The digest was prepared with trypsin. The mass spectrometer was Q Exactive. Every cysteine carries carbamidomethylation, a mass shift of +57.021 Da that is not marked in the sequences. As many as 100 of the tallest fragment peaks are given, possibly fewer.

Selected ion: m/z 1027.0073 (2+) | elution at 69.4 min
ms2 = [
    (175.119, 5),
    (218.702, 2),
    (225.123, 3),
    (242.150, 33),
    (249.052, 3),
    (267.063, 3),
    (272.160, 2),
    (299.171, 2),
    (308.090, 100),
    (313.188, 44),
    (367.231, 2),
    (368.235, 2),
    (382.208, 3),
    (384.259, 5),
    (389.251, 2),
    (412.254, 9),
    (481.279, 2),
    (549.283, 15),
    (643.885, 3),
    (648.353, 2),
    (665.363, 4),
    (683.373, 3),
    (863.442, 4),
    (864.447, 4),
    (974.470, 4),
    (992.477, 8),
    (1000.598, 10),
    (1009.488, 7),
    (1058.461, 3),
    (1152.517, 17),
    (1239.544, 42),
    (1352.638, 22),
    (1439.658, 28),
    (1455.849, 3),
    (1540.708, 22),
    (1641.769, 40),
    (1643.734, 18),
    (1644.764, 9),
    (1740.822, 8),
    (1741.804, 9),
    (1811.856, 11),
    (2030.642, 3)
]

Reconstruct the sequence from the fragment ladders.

The precursor ion (m/z 1027.0073, charge 2+) has a neutral mass of 2052.000 Da.

Stepping through the y ions from the C-terminus, beginning from water plus a proton (19.018):
y1 175.119: +156.101 = R
y3 389.251: +214.132 = a gap (could be L/I + T, in either order)
y4 549.283: +160.032 = C(+57.02)
y5 648.353: +99.070 = V
y7 863.442: +215.089 = a gap (could be N + T, or Q + S, in either order)
y8 992.477: +129.035 = E
y9 1152.517: +160.040 = C(+57.02)
y10 1239.544: +87.027 = S
y11 1352.638: +113.094 = L/I
y12 1439.658: +87.020 = S
y13 1540.708: +101.050 = T
y14 1641.769: +101.061 = T
y15 1740.822: +99.053 = V
y16 1811.856: +71.034 = A
Step from the last y ion to MH+: 241.15 = a gap (could be L/I + Q, in either order)

b ladder, read from the N-terminal end, beginning with a proton (1.007):
b2 242.150: +241.143 = a gap (could be L/I + Q, in either order)
b3 313.188: +71.038 = A
b4 412.254: +99.066 = V

Reading, N- to C-terminus: (241.143 Da)AVTTSLSCE(215.089 Da)VC(214.132 Da)R (unresolved stretches are given as masses). Read L as L or I.

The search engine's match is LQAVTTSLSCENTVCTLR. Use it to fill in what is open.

241.143: LQ, 241.143 by calculation
215.089: NT, 215.091 by calculation
214.132: TL, 214.132 by calculation
The peptide's calculated mass is 2051.998 Da.

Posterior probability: 99%
Ions assigned:
mz,ion
175.119,y1
225.123,b2-NH3
242.150,b2
272.160,int(AVT)
299.171,int(QAV)
313.188,b3
384.259,a4
389.251,y3
412.254,b4
549.283,y4
648.353,y5
683.373,b7-H2O
863.442,y7
864.447,y7 13C
974.470,y8-H2O
992.477,y8
1152.517,y9
1239.544,y10
1352.638,y11
1439.658,y12
1540.708,y13
1641.769,y14
1740.822,y15
1811.856,y16